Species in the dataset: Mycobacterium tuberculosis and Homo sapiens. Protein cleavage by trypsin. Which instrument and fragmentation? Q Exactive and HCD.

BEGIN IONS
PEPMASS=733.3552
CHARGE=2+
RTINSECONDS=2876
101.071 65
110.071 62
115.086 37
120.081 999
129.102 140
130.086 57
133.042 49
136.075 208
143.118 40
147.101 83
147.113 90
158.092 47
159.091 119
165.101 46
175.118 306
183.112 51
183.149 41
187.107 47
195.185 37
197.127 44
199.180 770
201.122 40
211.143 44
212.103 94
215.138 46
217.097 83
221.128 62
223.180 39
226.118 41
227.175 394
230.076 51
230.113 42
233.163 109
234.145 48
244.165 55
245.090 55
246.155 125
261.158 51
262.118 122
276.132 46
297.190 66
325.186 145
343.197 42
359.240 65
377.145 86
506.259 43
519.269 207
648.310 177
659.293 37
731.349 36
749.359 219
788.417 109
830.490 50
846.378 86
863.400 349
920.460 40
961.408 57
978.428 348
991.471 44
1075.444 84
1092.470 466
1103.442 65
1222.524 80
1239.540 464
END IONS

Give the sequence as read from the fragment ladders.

A precursor at m/z 733.3552 with charge 2+ means a neutral mass of 1464.696 Da.

With water plus a proton (19.018) as the starting point, the y ladder from the C-terminus reads:
y1 175.118: +156.100 = R
y2 246.155: +71.037 = A
y3 359.240: +113.085 = L/I
y4 519.269: +160.029 = C(+57.02)
y5 648.310: +129.041 = E
y6 749.359: +101.049 = T
y7 863.400: +114.041 = N
y8 978.428: +115.028 = D
y9 1092.470: +114.042 = N
y10 1239.540: +147.070 = F
Delta mass, final y ion to intact peptide (MH+): 226.16 = a gap consistent with L/I + L/I

Result: [226.16 Da]FNDNTEC[Carbamidomethyl]LAR, incomplete where a mass is shown. L = Leu or Ile.

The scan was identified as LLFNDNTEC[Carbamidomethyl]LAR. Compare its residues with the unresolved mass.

LL accounts for the 226.16 gap (calc. 226.168).
Peptide mass: 1464.703 Da (calculated).

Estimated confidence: 0.99
Assignments:
y1 175.118
y2 246.155
y3 359.240
y4 519.269
y5 648.310
y6 749.359
y7 863.400
y8 978.428
y9 1092.470
y10 1239.540
b2 227.175
y1-NH3 158.092
y6-H2O 731.349
y7-NH3 846.378
y8-NH3 961.408
y9-NH3 1075.444
a2 199.180
int ND 230.076
int LF-CO 233.163
int LF 261.158
int FN 262.118
int FND 377.145
immonium F 120.081
immonium C(cam) 133.042